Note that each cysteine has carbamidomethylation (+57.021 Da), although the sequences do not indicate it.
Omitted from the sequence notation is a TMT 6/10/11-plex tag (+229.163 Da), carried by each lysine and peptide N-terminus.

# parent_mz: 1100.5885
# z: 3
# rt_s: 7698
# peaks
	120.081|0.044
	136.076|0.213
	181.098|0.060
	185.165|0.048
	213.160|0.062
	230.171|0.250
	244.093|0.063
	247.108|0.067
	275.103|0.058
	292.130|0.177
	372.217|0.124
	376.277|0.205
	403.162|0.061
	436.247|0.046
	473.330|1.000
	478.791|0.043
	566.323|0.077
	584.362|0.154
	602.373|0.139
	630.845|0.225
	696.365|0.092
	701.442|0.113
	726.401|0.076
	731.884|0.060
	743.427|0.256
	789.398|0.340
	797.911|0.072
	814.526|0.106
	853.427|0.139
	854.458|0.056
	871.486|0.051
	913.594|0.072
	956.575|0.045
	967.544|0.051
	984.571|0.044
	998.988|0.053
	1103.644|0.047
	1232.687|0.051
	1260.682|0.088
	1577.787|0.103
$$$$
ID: ERLDQLFEMADQYQYQVVLVEPK [very high]
Calculated monoisotopic mass: 3298.7313 Da | Explained intensity: 92% | Bonds covered: 16 of 22 | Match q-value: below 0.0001 | Taxon: Mus musculus
Peak labels: 120.081 (Imm-F) | 136.076 (Imm-Y) | 185.165 (int VL-CO) | 213.160 (int VL) | 230.171 (whole tag) | 244.093 (int DQ) | 292.130 (int QY) | 372.217 (b4++) | 376.277 (y1) | 436.247 (b5++) | 473.330 (y2) | 566.323 (b7++) | 584.362 (y3-H2O) | 602.373 (y3) | 630.845 (b8++) | 696.365 (b9++) | 701.442 (y4) | 726.401 (b4-NH3) | 731.884 (b10++) | 743.427 (b4) | 789.398 (b11++) | 814.526 (y5) | 853.427 (b12++) | 854.458 (b5-NH3) | 871.486 (b5) | 913.594 (y6) | 956.575 (a6) | 967.544 (b6-NH3) | 984.571 (b6) | 998.988 (b14++) | 1232.687 (a8) | 1260.682 (b8) | 1577.787 (b11)

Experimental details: Species: Mus musculus. The sample: material: spinal cord, Triton X-100 insoluble fraction; extract: 0.5% Triton X-100 insoluble fraction. Protein cleavage by trypsin. The spectra were recorded on Orbitrap Fusion Lumos.